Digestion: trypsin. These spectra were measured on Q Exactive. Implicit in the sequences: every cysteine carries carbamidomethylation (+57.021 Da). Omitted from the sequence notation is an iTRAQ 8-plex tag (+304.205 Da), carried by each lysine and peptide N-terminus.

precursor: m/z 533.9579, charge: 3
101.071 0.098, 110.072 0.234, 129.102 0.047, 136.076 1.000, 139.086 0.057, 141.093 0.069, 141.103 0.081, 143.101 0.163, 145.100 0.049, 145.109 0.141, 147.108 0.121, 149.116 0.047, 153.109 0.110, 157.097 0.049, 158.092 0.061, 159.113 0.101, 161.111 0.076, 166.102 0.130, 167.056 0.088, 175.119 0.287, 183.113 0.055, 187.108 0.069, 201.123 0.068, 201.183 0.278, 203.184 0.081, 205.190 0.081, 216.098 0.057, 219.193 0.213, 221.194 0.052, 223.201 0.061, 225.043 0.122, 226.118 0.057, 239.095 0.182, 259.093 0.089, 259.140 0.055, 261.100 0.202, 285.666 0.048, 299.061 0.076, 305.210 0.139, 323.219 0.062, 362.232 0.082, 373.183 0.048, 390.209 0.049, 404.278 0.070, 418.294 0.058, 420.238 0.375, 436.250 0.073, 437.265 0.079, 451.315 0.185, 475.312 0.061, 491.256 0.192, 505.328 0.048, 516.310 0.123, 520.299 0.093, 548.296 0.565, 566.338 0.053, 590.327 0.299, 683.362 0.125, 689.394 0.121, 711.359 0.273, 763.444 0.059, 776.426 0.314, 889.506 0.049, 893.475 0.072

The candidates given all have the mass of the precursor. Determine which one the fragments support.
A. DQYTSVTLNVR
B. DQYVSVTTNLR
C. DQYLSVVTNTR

C, DQYLSVVTNTR. Matched ions (b and y): 5 for A, 5 for B and 10 for C.

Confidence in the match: high
Peak annotations:
immonium Q	101.071
immonium Y	136.076
y1-NH3	158.092
int. SV-CO	159.113
y1	175.119
int. LS-H2O	183.113
int. SV	187.108
int. LS	201.123
int. TN	216.098
y2-NH3	259.140
intact tag	305.210
y3-NH3	373.183
y3	390.209
b1	420.238
y8-H2O++	436.250
y4	491.256
a2	520.299
b2	548.296
y5	590.327
a3	683.362
y6	689.394
b3	711.359
y7	776.426
y8	889.506
b5-H2O	893.475